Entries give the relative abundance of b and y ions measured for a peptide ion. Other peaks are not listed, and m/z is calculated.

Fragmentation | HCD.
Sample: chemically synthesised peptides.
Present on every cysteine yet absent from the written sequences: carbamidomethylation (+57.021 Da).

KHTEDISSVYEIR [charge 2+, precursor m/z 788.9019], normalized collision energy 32
1311.643 100 "y11"
724.854 52 "y12²⁺"
1210.595 39 "y10"
266.161 33 "b2"
966.525 29 "y8"
853.441 26 "y7"
288.203 24 "y2"
175.119 23 "y1"
1081.552 21 "y9"
766.409 10 "y6"
724.362 9 "b6"
1289.601 6 "b11"
611.278 6 "b5"
367.209 6 "b3"
580.309 5 "y4"
1448.702 5 "y12"
997.495 4 "b9"

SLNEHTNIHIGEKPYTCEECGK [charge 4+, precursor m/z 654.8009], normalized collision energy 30
806.027 100 "y20³⁺"
785.847 84 "y13²⁺"
201.123 83 "b2"
523.754 63 "b9²⁺"
729.305 60 "y12²⁺"
724.998 57 "y18³⁺"
636.273 55 "y10²⁺"
909.442 54 "b8"
1143.445 47 "y9"
679.312 40 "y17³⁺"
883.328 33 "y7"
569.920 32 "y14³⁺"
364.165 32 "y3"
147.113 28 "y1"
782.281 27 "y6"
572.226 26 "y9²⁺"
204.134 22 "y2"
768.012 21 "y19³⁺"
315.166 20 "b3"
796.358 15 "b7"
578.625 13 "b15³⁺"
493.208 13 "y4"
1046.392 13 "y8"
854.377 13 "y14²⁺"
622.250 12 "y5"
737.376 11 "b13²⁺"
580.296 11 "b10²⁺"
673.328 11 "b12²⁺"
1018.464 10 "y17²⁺"
442.168 7 "y7²⁺"
444.209 6 "b4"

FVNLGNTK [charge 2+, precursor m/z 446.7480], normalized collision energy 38
419.225 100 "y4"
646.352 91 "y6"
532.309 51 "y5"
248.160 48 "y2"
247.144 36 "b2"
362.203 32 "y3"
147.113 29 "y1"
745.420 22 "y7"
361.187 13 "b3"

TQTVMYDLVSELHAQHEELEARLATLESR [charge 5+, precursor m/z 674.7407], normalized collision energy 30
773.728 100 "y20³⁺"
230.114 51 "b2"
806.751 45 "y21³⁺"
926.979 40 "y16²⁺"
262.151 33 "y2"
664.008 32 "y17³⁺"
882.788 31 "y23³⁺"
937.142 27 "y24³⁺"
995.509 25 "y17²⁺"
508.796 23 "y9²⁺"
844.445 22 "y22³⁺"
980.822 19 "y25³⁺"
827.431 18 "y14²⁺"
701.703 18 "y18³⁺"
891.461 18 "y15²⁺"
1160.088 17 "y20²⁺"
331.161 14 "b3"
694.381 13 "y12²⁺"
758.902 10 "y13²⁺"
744.717 10 "y19³⁺"
629.859 9 "y11²⁺"
1052.051 8 "y18²⁺"
605.325 8 "y5"
839.360 7 "b7"
618.322 6 "y16³⁺"
430.230 5 "b4"
175.119 5 "y1"
561.270 4 "b5"
1209.622 3 "y21²⁺"
551.957 3 "y14³⁺"
1116.572 3 "y19²⁺"
676.362 3 "y6"
789.446 3 "y7"
952.444 2 "b8"
573.317 2 "y10²⁺"
504.278 2 "y4"
724.333 2 "b6"
463.256 1 "y12³⁺"
391.194 1 "y3"
303.166 1 "y5²⁺"

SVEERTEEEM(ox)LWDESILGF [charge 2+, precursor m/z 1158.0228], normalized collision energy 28
1349.589 100 "b11"
618.756 60 "b10²⁺"
1236.505 56 "b10"
336.192 47 "y3"
768.338 47 "b12²⁺"
1089.469 46 "b9"
1535.668 41 "b12"
675.298 37 "b11²⁺"
831.384 36 "b7"
960.427 35 "b8"
702.342 31 "b6"
825.851 30 "b13²⁺"
166.086 30 "y1"
223.108 29 "y2"
890.373 27 "b14²⁺"
445.193 20 "b4"
187.108 17 "b2"
601.294 17 "b5"
1650.695 16 "b13"
933.889 16 "b15²⁺"
1779.738 10 "b14"
449.276 8 "y4"
545.238 8 "b9²⁺"
316.150 6 "b3"
990.431 5 "b16²⁺"
1979.854 4 "b16"
966.457 3 "y8"
1046.973 3 "b17²⁺"

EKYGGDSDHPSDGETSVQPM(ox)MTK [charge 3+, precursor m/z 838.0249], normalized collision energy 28
1127.965 100 "y21²⁺"
623.289 70 "y5"
762.339 54 "y14²⁺"
1046.433 43 "y20²⁺"
421.208 38 "b3"
989.396 37 "b9"
989.412 37 "y18²⁺"
751.348 21 "y6"
945.393 20 "b18²⁺"
258.145 19 "b2"
937.448 17 "y8"
1224.560 15 "y11"
850.416 15 "y7"
1523.672 15 "y14"
931.898 14 "y17²⁺"
248.160 11 "y2"
147.113 10 "y1"
737.789 10 "b14²⁺"
644.757 8 "b12²⁺"
830.869 8 "y15²⁺"
1017.923 8 "y19²⁺"
379.201 7 "y3"
1339.587 6 "y12"

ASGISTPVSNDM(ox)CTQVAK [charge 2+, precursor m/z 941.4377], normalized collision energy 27
1365.614 100 "y12"
683.310 49 "y12²⁺"
1169.493 32 "y10"
733.834 18 "y13²⁺"
1553.693 16 "y14"
329.182 15 "b4"
517.262 14 "b6"
218.150 10 "y2"
1466.661 10 "y13"
1082.460 9 "y9"
777.350 7 "y14²⁺"
968.418 6 "y8"
862.403 6 "y16²⁺"
853.391 6 "y7"
317.218 5 "y3"
713.383 5 "b8"
1268.561 5 "y11"
416.214 5 "b5"
216.098 4 "b3"
147.113 3 "y1"
706.355 3 "y6"
833.892 3 "y15²⁺"
546.325 2 "y5"
445.277 2 "y4"
800.415 1 "b9"
905.919 1 "y17²⁺"
1664.725 1 "b16"
1336.551 1 "b13"
159.076 1 "b2"

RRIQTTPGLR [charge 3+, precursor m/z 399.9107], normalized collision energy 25
442.277 100 "y4"
512.307 87 "b9²⁺"
455.764 58 "b8²⁺"
175.119 42 "y1"
521.312 25 "y9²⁺"
221.642 20 "y4²⁺"
543.325 14 "y5"
378.727 14 "b6²⁺"
644.373 9 "y6"
345.224 7 "y3"
328.204 7 "b5²⁺"
157.108 7 "b2²⁺"
277.680 5 "b4²⁺"
426.294 4 "b3"
885.515 4 "y8"
272.166 3 "y5²⁺"
772.431 3 "y7"
910.522 2 "b8"

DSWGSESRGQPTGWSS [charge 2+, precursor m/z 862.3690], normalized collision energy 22
1090.455 100 "b10"
634.283 98 "y6"
766.332 63 "b14²⁺"
809.848 34 "b15²⁺"
761.339 17 "y14²⁺"
1288.555 14 "b12"
1345.577 11 "b13"
905.375 8 "b8"
1335.592 8 "y13"
1062.496 7 "y10"
379.161 7 "y3"
193.082 7 "y2"
673.292 6 "b13²⁺"
436.183 5 "y4"
819.363 5 "y8"
1278.571 4 "y12"
446.167 4 "b4"
975.464 3 "y9"
1191.539 3 "y11"
962.396 3 "b9"
1531.656 3 "b14"
533.199 3 "b5"
644.781 2 "b12²⁺"
389.146 2 "b3"
668.300 2 "y13²⁺"
762.342 2 "y7"
804.856 2 "y15²⁺"
1187.508 2 "b11"
662.242 2 "b6"
749.274 2 "b7"
545.731 1 "b10²⁺"
537.230 1 "y5"
594.257 1 "b11²⁺"

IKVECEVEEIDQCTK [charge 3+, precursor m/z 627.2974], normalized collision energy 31
651.277 100 "y5"
764.361 49 "y6"
759.371 49 "b6"
893.403 43 "y7"
1022.446 31 "y8"
858.439 29 "b7"
536.250 28 "y4"
1116.524 26 "b9"
408.191 24 "y3"
987.482 21 "b8"
380.189 10 "b6²⁺"
248.160 8 "y2"
630.328 8 "b5"
147.113 8 "y1"
242.186 8 "b2"
382.684 8 "y6²⁺"
470.297 6 "b4"
494.244 6 "b8²⁺"
341.255 3 "b3"
558.766 3 "b9²⁺"
429.723 3 "b7²⁺"
1121.514 3 "y9"
326.142 3 "y5²⁺"
883.900 2 "y14²⁺"
315.668 2 "b5²⁺"
1229.608 1 "b10"
1344.635 1 "b11"
268.628 1 "y4²⁺"

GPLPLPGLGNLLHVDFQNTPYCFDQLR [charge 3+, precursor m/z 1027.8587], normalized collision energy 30
155.081 100 "b2"
1098.504 69 "y8"
268.166 54 "b3"
1302.637 54 "y22²⁺"
478.302 47 "b5"
416.262 29 "y3"
365.218 29 "b4"
175.119 22 "y1"
1407.705 20 "y24²⁺"
549.755 19 "y8²⁺"
838.388 16 "y6"
1313.594 13 "y10"
1588.721 11 "y12"
1001.451 9 "y7"
678.357 9 "y5"
288.203 8 "y2"
531.289 7 "y4"
600.279 6 "y9²⁺"